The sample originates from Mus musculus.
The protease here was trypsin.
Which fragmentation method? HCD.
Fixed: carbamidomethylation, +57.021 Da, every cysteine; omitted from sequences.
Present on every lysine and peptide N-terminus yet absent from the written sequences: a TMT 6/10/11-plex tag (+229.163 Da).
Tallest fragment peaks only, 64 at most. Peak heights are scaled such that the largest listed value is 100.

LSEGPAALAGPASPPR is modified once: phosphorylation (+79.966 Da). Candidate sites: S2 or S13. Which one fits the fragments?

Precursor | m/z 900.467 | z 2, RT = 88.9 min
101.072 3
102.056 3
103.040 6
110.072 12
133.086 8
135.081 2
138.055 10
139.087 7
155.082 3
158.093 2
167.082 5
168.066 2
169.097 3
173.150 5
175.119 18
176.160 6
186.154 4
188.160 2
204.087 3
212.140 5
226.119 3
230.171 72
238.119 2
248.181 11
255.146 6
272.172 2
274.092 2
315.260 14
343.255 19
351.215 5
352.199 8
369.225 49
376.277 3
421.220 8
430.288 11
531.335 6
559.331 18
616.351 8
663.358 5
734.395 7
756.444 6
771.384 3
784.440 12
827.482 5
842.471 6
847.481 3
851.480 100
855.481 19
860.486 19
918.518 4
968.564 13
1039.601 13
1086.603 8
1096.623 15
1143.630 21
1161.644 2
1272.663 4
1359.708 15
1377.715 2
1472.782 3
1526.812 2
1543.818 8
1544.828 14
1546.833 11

The site is S13, and the peptide is written LSEGPAALAGPAS(ph)PPR. A fit to b3 at 559.331, b7 at 855.481 and b10 at 1096.623 is obtained with S13 and not with S2.

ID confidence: very strong
Fragment ions: 851.48 = precursor-H3PO4²⁺, 230.17 = cleaved tag, 369.23 = y3, 1143.63 = y13-H3PO4, 855.48 = b7, 343.26 = b1, 175.12 = y1, 559.33 = b3, 1359.71 = y15-H3PO4, 1096.62 = b10, 315.26 = a1, 1039.60 = b9, 968.56 = b8, 784.44 = b6, 430.29 = b2, 352.20 = y3-NH3, 616.35 = b4, 1086.60 = y12-H3PO4, 734.40 = y8-H3PO4, 531.34 = a3, 756.44 = a6, 255.15 = y2-NH3, 827.48 = a7, 351.22 = y3-H2O, 663.36 = y7-H3PO4, 1272.66 = y14-H3PO4, 918.52 = y10-H3PO4, 102.06 = immonium E, 226.12 = internal GPA, 847.48 = y9-H3PO4, 169.10 = internal PA, 155.08 = internal GP, 272.17 = y2, 158.09 = y1-NH3